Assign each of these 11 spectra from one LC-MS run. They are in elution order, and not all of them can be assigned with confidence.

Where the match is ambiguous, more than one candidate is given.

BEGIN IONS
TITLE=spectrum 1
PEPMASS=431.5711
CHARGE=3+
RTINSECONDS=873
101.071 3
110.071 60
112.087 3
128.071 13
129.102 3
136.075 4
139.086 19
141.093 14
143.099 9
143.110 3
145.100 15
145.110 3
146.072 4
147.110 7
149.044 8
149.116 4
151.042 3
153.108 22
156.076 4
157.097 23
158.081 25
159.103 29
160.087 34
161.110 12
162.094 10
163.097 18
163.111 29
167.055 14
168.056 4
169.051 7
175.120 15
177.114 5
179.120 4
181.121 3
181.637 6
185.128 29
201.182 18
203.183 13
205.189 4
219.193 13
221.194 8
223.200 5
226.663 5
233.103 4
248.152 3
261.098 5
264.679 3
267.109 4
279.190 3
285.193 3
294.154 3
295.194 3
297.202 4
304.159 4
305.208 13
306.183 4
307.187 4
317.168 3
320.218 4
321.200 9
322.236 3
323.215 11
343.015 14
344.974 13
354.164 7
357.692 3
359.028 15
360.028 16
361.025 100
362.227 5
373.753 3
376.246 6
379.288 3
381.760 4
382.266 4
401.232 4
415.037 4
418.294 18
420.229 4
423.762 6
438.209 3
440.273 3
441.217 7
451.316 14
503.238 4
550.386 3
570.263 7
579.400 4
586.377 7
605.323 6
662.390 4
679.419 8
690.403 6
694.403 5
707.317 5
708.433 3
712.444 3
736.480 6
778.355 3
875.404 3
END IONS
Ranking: {"(itraq8)-LPAHEHER": "95%"}
Matched peaks:
ion	m/z
y_1	175.12
y_2	304.16
y_3	441.22
y_4	570.26
y_5	707.32
y_5++	354.16
y_6	778.36
y_7	875.40
y_7++	438.21
b_1	418.29
b_3	586.38
b_4++	362.23
immonium H	110.07
immonium R-NH3	112.09
cleaved tag	305.21

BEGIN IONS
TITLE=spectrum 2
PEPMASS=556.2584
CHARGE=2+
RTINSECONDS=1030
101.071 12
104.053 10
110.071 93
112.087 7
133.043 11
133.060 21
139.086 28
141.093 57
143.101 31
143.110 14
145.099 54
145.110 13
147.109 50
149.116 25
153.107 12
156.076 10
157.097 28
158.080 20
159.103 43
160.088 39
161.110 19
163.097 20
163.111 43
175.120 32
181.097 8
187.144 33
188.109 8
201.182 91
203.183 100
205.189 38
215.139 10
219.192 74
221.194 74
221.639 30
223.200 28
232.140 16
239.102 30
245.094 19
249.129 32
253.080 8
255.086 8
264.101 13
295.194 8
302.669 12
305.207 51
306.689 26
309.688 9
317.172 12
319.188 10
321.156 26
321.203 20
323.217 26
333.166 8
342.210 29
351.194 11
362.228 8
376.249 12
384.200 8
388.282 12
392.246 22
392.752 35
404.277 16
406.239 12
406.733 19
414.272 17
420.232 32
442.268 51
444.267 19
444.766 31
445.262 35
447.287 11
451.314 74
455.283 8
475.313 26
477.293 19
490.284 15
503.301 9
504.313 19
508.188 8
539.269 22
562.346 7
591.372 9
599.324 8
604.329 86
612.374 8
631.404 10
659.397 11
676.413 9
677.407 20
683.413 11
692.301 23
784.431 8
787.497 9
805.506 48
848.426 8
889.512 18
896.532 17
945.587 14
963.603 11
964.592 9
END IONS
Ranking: {"(itraq8)-GQNPM(ox)MN": "40%"}
Matched peaks:
ion	m/z
y_1	133.06
y_2	264.10
y_4	508.19
b_1	362.23
b_2	490.28
b_3	604.33
b_5	848.43
immonium Q	101.07
immonium M	104.05

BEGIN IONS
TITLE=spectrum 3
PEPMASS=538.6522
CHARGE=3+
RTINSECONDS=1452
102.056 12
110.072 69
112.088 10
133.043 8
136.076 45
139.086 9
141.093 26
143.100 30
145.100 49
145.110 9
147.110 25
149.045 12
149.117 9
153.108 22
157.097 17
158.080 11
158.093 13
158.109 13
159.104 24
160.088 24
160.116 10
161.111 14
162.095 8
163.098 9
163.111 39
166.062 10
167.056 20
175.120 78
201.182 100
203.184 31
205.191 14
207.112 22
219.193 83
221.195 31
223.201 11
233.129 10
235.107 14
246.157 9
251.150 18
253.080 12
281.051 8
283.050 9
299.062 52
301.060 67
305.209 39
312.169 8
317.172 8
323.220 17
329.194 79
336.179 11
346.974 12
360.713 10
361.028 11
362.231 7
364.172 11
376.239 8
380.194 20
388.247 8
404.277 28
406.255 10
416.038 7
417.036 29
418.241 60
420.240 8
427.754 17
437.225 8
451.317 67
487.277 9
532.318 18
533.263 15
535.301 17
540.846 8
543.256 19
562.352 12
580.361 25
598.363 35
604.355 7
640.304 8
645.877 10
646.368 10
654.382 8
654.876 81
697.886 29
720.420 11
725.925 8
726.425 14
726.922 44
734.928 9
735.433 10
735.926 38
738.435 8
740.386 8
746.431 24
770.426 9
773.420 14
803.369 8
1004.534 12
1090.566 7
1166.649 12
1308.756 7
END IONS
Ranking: {"(itraq8)-TELK(itraq8)DATAR with an M+1 precursor": "99%"}
Matched peaks:
ion	m/z
y_1	175.12
y_2	246.16
y_4	418.24
y_5	533.26
y_8++	604.36
b_1	406.26
b_2	535.30
b_4++	540.85
b_5++	598.36
y_1-NH3	158.09
y_3-H2O	329.19
precursor-H2O+++	532.32
immonium E	102.06
immonium R-NH3	112.09

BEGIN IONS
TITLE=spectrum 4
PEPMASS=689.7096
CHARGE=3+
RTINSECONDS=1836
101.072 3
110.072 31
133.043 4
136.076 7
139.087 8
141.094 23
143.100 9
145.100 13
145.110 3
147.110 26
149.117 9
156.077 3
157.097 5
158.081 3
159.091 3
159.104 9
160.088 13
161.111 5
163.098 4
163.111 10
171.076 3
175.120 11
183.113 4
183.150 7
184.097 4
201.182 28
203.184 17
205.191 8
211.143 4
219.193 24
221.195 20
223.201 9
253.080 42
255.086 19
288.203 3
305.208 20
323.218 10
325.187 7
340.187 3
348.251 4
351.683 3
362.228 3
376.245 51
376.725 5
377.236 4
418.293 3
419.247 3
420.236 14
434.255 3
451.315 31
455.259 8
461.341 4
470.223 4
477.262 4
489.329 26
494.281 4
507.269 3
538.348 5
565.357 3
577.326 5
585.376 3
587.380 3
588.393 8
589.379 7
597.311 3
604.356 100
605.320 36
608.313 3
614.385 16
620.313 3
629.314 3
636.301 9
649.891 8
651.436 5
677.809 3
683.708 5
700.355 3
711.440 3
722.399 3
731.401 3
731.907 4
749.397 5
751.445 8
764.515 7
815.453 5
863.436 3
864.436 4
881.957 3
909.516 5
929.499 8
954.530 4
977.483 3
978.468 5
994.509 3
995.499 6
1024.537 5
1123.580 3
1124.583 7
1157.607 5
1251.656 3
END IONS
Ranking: {"(itraq8)-DGQPLNIDGTHYK(itraq8) with an M+1 precursor": "99%"}
Matched peaks:
ion	m/z
y_1	451.32
y_2	614.39
y_3	751.45
y_5	909.52
y_5++	455.26
y_6	1024.54
y_8	1251.66
y_10++	731.40
b_1	420.24
b_2	477.26
b_3	605.32
b_5	815.45
b_6	929.50
b_8	1157.61
y_10-H2O++	722.40
a_3	577.33
precursor-NH3+++	683.71
int PLN	325.19
immonium Q	101.07
immonium H	110.07
immonium Y	136.08
y_10++ isotope	731.91

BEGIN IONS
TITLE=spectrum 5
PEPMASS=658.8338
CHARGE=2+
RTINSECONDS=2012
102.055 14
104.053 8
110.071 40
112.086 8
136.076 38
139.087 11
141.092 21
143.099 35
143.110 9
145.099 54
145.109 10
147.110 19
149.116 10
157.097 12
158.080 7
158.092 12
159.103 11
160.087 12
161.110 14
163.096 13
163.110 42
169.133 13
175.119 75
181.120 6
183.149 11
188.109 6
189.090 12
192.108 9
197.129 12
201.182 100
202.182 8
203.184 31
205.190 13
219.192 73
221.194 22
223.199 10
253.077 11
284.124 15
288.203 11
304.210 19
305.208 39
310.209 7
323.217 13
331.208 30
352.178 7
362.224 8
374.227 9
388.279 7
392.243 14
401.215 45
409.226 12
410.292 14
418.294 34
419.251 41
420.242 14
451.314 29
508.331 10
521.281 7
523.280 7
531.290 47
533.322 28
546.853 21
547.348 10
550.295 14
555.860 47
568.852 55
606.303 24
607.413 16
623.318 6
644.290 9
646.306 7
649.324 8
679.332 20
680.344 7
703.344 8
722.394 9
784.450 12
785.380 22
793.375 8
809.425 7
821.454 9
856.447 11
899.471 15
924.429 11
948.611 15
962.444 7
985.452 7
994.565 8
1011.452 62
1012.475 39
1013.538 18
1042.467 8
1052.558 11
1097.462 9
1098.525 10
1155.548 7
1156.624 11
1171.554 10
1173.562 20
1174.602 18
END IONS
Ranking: {"(itraq8)-SMFDAEGVR with an M+1 precursor": "90%"}
Matched peaks:
ion	m/z
y_1	175.12
y_3	331.21
y_5	531.29
y_6	646.31
y_7	793.38
y_8	924.43
b_1	392.24
b_2	523.28
b_4	785.38
b_6	985.45
b_7	1042.47
y_1-NH3	158.09
precursor-H2O++	649.32
immonium E	102.06
immonium M	104.05
immonium R-NH3	112.09
cleaved tag	305.21

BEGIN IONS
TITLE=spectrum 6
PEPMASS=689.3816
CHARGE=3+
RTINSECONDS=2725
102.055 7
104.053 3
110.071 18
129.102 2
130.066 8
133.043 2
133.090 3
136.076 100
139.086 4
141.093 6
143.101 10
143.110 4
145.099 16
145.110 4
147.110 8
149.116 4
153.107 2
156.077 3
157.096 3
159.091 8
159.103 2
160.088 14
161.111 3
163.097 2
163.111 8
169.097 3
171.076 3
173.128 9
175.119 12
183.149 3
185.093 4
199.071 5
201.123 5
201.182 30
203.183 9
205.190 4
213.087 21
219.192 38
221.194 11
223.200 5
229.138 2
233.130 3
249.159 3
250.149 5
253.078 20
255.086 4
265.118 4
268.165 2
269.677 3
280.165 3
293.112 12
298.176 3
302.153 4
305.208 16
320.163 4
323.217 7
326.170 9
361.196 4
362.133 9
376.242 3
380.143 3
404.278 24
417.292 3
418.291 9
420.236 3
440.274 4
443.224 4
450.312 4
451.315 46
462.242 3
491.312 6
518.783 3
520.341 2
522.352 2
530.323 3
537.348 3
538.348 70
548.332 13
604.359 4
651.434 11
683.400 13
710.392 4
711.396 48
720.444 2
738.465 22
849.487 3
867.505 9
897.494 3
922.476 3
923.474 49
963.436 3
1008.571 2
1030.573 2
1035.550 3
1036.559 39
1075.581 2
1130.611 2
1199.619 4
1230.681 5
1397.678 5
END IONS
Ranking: {"(itraq8)-VSGYPDLYESLSK(itraq8)": "99%"}
Matched peaks:
ion	m/z
y_1	451.32
y_2	538.35
y_2++	269.68
y_3	651.43
y_4	738.47
y_5	867.51
y_6	1030.57
b_1	404.28
b_2	491.31
b_3	548.33
b_4	711.40
b_6	923.47
b_7	1036.56
b_8	1199.62
y_5-H2O	849.49
b_3-H2O	530.32
b_10-H2O	1397.68
a_3	520.34
a_4	683.40
int SL-CO	173.13
int PD-CO	185.09
int SL	201.12
int PD	213.09
int YE-CO	265.12
int YE	293.11
int PDL	326.17
int YES-H2O	362.13
int YES	380.14
immonium E	102.06
immonium Y	136.08

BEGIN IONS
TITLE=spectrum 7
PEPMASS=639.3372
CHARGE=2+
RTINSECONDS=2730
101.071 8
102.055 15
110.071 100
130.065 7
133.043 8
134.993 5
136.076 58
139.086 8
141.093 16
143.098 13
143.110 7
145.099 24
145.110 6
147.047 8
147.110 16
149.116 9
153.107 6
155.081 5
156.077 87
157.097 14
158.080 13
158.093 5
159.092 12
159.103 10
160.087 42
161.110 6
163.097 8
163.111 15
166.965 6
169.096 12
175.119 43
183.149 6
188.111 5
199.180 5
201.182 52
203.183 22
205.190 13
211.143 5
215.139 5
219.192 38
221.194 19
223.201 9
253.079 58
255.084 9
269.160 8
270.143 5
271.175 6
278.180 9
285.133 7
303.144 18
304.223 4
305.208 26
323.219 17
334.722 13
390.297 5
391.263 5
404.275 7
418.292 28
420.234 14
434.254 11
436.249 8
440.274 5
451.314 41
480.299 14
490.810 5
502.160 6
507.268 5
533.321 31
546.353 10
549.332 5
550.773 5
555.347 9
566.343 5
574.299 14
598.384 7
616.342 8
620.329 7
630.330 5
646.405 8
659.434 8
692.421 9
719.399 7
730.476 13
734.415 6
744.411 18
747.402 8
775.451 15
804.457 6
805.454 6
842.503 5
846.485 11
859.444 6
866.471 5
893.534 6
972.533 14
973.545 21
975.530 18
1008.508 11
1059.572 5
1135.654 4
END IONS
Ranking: {"(itraq8)-LDLEAEFH": "99%"}
Matched peaks:
ion	m/z
y_1	156.08
y_2	303.14
b_1	418.29
b_2	533.32
b_3	646.41
b_4	775.45
b_5	846.49
b_6	975.53
y_2-H2O	285.13
a_1	390.30
precursor-H2O++	630.33
immonium E	102.06
immonium H	110.07

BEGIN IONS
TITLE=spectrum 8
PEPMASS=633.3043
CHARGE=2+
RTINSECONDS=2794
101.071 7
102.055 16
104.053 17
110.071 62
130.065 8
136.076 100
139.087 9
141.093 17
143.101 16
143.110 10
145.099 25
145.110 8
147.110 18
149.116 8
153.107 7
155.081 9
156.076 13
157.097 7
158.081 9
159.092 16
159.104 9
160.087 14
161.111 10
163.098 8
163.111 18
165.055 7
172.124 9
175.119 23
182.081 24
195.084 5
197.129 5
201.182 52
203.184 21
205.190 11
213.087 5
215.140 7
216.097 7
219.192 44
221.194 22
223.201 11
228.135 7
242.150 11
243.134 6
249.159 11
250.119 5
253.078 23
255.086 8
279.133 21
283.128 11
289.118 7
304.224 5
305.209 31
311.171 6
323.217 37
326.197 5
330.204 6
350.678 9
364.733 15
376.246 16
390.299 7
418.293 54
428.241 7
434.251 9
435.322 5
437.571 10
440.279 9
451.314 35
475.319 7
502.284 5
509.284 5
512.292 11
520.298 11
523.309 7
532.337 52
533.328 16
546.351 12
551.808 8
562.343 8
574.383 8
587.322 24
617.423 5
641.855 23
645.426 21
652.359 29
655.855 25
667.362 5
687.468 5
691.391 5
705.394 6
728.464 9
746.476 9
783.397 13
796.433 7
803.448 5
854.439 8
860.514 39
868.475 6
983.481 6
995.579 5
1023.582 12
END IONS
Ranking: {"(itraq8)-AFEMAETY": "75%"}
Matched peaks:
ion	m/z
y_1	182.08
y_2	283.13
b_1	376.25
b_2	523.31
b_3	652.36
b_4	783.40
b_5	854.44
b_6	983.48
immonium E	102.06
immonium M	104.05
immonium Y	136.08

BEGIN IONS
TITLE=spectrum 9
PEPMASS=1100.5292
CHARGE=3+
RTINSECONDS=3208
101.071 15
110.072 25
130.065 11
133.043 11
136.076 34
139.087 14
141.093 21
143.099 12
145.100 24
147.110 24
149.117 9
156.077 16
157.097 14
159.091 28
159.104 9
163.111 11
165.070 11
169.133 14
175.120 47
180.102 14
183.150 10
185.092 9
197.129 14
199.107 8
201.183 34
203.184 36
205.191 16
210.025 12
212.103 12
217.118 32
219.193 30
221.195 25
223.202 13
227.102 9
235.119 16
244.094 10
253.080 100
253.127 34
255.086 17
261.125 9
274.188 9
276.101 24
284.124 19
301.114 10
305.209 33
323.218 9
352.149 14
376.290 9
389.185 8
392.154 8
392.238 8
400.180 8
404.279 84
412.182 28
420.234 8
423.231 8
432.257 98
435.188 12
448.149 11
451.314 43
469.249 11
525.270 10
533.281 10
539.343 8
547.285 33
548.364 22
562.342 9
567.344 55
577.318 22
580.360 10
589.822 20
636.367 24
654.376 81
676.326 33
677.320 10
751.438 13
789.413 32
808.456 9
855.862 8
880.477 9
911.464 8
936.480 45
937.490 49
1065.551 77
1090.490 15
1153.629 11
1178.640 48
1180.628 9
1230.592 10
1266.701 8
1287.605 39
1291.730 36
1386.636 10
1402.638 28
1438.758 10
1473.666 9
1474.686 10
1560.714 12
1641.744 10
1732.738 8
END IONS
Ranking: {"(itraq8)-VYSPGEQIIM(ox)QGDSADGMYFLEDGTVR with an M+1 precursor": "98%"}
Matched peaks:
ion	m/z
y_1	175.12
y_2	274.19
y_4	432.26
y_5	547.29
y_6	676.33
y_7	789.41
y_8	936.48
y_10	1230.59
y_11	1287.61
y_12	1402.64
y_13	1473.67
y_14	1560.71
y_16	1732.74
b_1	404.28
b_2	567.34
b_3	654.38
b_4	751.44
b_5	808.46
b_6	937.49
b_7	1065.55
b_8	1178.64
b_9	1291.73
b_10	1438.76
b_3-H2O	636.37
a_1	376.29
a_2	539.34
int SP-CO	157.10
int SP	185.09
int ADG	244.09
int IM(ox)	261.13
int M(ox)Q	276.10
int PGE	284.12
int QGD	301.11
int IM(ox)Q	389.19
int PGEQ	412.18
int M(ox)QGD	448.15
int PGEQI	525.27
immonium Q	101.07
immonium Y	136.08

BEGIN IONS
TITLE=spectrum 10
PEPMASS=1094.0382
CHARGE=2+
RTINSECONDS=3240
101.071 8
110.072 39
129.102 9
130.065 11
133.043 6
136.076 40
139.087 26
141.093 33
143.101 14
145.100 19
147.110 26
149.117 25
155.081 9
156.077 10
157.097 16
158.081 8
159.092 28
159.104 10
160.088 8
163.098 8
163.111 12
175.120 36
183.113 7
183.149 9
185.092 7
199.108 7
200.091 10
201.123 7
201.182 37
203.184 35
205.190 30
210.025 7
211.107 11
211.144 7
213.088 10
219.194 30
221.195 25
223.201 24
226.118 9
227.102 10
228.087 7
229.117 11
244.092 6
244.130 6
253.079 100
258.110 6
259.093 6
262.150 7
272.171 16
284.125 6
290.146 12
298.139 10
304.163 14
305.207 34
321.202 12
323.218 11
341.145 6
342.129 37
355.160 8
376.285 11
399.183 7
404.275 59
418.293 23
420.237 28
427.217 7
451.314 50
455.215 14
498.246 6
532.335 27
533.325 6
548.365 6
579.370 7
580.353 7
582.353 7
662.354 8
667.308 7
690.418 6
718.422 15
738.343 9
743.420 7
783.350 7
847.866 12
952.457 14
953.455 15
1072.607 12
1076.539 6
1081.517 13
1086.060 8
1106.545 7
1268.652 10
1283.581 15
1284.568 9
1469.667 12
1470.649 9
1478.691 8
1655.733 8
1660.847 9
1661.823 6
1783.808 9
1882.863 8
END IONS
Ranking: {"(itraq8)-VQWWSDETIAAYEER": "99%"}
Matched peaks:
ion	m/z
y_1	175.12
y_2	304.16
y_5	667.31
y_6	738.34
y_8	952.46
y_9	1081.52
y_11	1283.58
y_12	1469.67
y_13	1655.73
y_14	1783.81
b_1	404.28
b_2	532.34
b_3	718.42
b_6	1106.55
a_1	376.29
a_3	690.42
immonium Q	101.07
immonium Y	136.08
immonium W	159.09
y_8 isotope	953.46

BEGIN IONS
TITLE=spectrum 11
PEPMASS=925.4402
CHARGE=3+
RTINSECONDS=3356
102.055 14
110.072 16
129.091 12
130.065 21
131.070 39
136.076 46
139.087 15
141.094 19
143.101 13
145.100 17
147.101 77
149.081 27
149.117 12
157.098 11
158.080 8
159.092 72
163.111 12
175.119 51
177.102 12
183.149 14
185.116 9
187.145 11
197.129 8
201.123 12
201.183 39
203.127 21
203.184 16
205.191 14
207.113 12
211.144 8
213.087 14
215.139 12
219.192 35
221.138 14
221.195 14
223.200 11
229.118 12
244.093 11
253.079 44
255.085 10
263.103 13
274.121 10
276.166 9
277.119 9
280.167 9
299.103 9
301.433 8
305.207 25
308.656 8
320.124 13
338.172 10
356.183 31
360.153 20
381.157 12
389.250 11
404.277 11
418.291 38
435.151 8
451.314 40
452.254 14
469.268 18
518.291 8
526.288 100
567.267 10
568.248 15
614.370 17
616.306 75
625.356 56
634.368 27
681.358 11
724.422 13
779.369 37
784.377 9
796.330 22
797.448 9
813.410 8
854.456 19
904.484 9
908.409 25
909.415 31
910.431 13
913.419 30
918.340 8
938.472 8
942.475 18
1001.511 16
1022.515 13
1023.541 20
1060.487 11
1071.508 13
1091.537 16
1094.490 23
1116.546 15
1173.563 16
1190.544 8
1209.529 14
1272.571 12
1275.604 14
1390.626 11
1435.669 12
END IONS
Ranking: {"(itraq8)-M(ox)N(deam)GGDLLSFQDGFENFYEITR": "98%"}
Matched peaks:
ion	m/z
y_1	175.12
y_2	276.17
y_3	389.25
y_4	518.29
y_5	681.36
y_7	942.48
y_8	1071.51
y_10	1275.60
y_11	1390.63
b_1	452.25
b_2	567.27
b_5	796.33
b_6	909.42
b_7	1022.52
b_8-H2O	1091.54
immonium E	102.06
immonium Y	136.08

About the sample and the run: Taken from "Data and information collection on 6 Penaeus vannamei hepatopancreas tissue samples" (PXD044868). Origin (species): Penaeus vannamei. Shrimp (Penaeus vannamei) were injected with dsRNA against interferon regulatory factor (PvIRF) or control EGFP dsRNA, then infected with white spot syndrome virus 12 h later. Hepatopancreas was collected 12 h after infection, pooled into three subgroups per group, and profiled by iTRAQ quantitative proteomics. The sample: material: hepatopancreas; treatment: white spot syndrome virus infection; time: 12 h post infection. The digest was prepared with trypsin. The mass spectrometer was Q Exactive HF.